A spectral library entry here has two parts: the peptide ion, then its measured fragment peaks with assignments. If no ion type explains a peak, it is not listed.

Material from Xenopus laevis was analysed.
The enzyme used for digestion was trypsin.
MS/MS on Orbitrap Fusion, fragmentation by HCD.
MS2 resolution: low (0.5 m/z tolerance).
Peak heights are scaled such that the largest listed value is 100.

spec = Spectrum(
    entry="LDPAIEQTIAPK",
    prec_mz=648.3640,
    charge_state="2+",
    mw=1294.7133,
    data={129.12: (41, "y1-H2O"), 147.08: (23, "y1"), 201.12: (21, "a2"), 229.18: (18, "b2"), 244.18: (33, "y2"), 315.26: (26, "y3"), 326.32: (8, "b3"), 369.31: (11, "a4"), 397.20: (12, "b4"), 529.18: (15, "y5"), 534.51: (100, "y10++"), 749.27: (7, "b7-H2O"), 786.37: (33, "y7"), 787.31: (16, "y7 13C"), 899.42: (34, "y8"), 900.44: (24, "y8 13C"), 970.49: (27, "y9"), 971.44: (14, "y9 13C"), 1067.65: (15, "y10")}
)
Confidence: very high

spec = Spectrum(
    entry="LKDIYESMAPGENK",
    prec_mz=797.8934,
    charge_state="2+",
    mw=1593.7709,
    data={129.11: (91, "y1-H2O"), 136.07: (30, "imm(Y)"), 147.15: (38, "y1"), 214.09: (17, "a2"), 244.20: (24, "y2-NH3"), 261.13: (15, "y2"), 357.14: (50, "b3"), 442.31: (17, "a4"), 544.21: (100, "y5"), 545.23: (28, "y5 13C"), 605.31: (27, "a5"), 633.33: (26, "b5"), 816.37: (14, "y8-NH3"), 833.37: (33, "y8"), 980.56: (16, "b8"), 1125.46: (30, "y10"), 1238.71: (30, "y11"), 1353.54: (33, "y12"), 1354.62: (29, "y12 13C")}
)
Confidence: very high

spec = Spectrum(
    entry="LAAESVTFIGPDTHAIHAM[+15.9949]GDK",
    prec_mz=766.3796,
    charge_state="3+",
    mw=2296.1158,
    data={129.08: (53, "y1-H2O"), 147.13: (36, "y1"), 157.04: (43, "a2"), 185.03: (100, "b2"), 256.11: (28, "b3"), 537.10: (17, "y5"), 652.15: (36, "b13++"), 683.50: (78, "y13++"), 739.99: (94, "y14++"), 858.50: (31, "y8"), 864.17: (65, "y16++"), 913.62: (19, "y17++"), 1018.83: (20, "b20++"), 1308.45: (18, "y12"), 1365.64: (24, "y13")}
)
Confidence: very high

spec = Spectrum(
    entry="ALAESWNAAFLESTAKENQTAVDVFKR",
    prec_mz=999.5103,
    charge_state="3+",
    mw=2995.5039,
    data={157.05: (50, "a2 or y1-H2O"), 175.18: (18, "y1"), 185.06: (55, "b2"), 256.06: (36, "b3"), 385.13: (14, "b4"), 549.28: (22, "y4"), 718.10: (21, "y12++"), 755.32: (10, "b7-NH3"), 826.36: (10, "b8-NH3"), 834.52: (13, "y7"), 847.70: (29, "y15++"), 912.46: (23, "y16++"), 967.85: (12, "b18++"), 968.74: (20, "y17++"), 1042.25: (66, "y18++"), 1112.97: (26, "y20++"), 1170.36: (100, "y21++"), 1174.47: (37, "b11"), 1177.46: (23, "y10"), 1263.39: (30, "y22++"), 1306.84: (88, "y23++"), 1371.41: (25, "y24++"), 1407.19: (48, "y25++")}
)
Confidence: very high

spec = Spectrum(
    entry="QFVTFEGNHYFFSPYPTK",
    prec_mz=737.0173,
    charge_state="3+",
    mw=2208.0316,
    data={129.11: (56, "y1-H2O"), 136.11: (29, "imm(Y)"), 147.23: (28, "y1"), 248.14: (48, "y2 or a2"), 258.14: (27, "b2-H2O"), 276.21: (24, "b2"), 345.13: (100, "y3"), 358.25: (13, "b3-NH3"), 459.21: (20, "b4-NH3"), 508.22: (12, "y4"), 605.37: (31, "y5"), 729.57: (15, "y12++"), 785.07: (29, "y13-H2O++"), 867.66: (31, "y14++"), 918.17: (53, "y15++"), 958.48: (24, "y16-H2O++"), 967.74: (24, "y16++"), 986.56: (25, "y8"), 1149.52: (19, "y9")}
)
Confidence: very high

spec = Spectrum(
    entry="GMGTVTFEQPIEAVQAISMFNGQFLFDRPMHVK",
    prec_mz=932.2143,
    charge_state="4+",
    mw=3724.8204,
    data={129.04: (20, "y1-H2O"), 246.26: (11, "y2"), 329.16: (12, "b4-H2O"), 384.39: (12, "y6++"), 428.25: (15, "b5-H2O"), 645.43: (19, "y10++"), 750.32: (15, "y6-NH3 or y19-H2O+++"), 767.47: (22, "y6"), 794.87: (17, "y13++ or b15++"), 830.69: (12, "b16++"), 868.57: (34, "y14++"), 968.54: (24, "y16-H2O++ or y25+++"), 977.63: (100, "y16++"), 1029.54: (14, "y8"), 1034.27: (71, "y17++"), 1069.69: (47, "y18++ or b20++"), 1142.63: (12, "y9"), 1143.56: (17, "b11-H2O"), 1218.93: (16, "y21++ or b23++"), 1283.64: (21, "y22++ or b24-H2O++"), 1289.64: (14, "y10"), 1361.60: (13, "b13"), 1388.56: (20, "y24++"), 1452.64: (12, "y25++")}
)
Confidence: very high